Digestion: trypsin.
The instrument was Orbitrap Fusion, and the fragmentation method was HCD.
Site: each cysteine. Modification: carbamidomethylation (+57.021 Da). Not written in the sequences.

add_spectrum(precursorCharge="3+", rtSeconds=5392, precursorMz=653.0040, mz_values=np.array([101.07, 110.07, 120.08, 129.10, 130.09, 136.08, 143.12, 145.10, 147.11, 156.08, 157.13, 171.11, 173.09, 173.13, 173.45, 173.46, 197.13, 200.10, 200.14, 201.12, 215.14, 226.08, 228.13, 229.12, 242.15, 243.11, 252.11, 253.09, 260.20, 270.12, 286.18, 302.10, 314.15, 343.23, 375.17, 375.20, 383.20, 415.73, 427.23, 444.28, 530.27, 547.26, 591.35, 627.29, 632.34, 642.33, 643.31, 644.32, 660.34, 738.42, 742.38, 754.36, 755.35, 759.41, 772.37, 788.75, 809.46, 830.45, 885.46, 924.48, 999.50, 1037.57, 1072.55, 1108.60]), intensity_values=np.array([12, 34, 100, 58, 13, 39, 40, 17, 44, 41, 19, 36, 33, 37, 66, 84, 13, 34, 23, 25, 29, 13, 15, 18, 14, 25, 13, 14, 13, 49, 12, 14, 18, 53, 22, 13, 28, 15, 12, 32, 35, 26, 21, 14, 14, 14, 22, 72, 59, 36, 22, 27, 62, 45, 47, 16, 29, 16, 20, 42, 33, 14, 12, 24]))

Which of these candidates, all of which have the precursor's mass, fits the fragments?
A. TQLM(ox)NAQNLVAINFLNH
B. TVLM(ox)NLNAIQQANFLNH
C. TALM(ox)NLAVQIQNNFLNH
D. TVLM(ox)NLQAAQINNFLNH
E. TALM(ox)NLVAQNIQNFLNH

(E)

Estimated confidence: 0.99
Peak annotations: 101.07 imm. Q | 110.07 imm. H | 120.08 imm. F | 143.12 VA-CO internal | 145.10 a2 | 156.08 y1 | 171.11 VA internal | 173.09 b2 | 200.10 AQ internal | 200.14 NL-CO internal | 228.13 NL internal | 242.15 IQ internal | 243.11 QN internal | 252.11 y2-H2O | 253.09 y2-NH3 | 270.12 y2 | 286.18 b3 | 314.15 y5-NH3(2+) | 375.17 LM(ox)N internal | 375.20 NFL internal | 383.20 y3 | 427.23 AQNI internal | 530.27 y4 | 547.26 b5 | 627.29 y5-NH3 | 632.34 a6 | 642.33 b6-H2O | 643.31 b6-NH3 | 644.32 y5 | 660.34 b6 | 742.38 b7-NH3 | 755.35 y6-NH3 | 759.41 b7 | 772.37 y6 | 830.45 b8 | 885.46 y7 | 999.50 y8 | 1072.55 b10